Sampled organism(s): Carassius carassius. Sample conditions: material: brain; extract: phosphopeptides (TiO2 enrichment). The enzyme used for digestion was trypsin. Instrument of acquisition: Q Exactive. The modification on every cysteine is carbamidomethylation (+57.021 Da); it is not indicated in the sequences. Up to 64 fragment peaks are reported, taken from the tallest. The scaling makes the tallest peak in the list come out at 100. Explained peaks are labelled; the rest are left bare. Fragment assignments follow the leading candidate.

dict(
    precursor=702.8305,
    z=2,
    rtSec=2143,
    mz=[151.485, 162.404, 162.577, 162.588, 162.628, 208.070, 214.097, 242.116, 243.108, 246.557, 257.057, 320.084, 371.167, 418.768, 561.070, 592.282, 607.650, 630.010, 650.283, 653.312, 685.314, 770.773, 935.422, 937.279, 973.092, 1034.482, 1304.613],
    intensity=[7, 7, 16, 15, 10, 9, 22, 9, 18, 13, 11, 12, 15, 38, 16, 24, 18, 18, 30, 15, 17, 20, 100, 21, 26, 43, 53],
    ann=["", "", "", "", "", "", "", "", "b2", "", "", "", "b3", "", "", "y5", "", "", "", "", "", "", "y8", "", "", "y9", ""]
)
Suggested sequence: NQQVEVDCSIGR (confidence 0.90)
Modifications: only the fixed ones | Formula: C55H93N19O22S | Cleavages seen: 4 of 11 | Stretches of unproven order: N1-Q2, E5-D7, C8-R12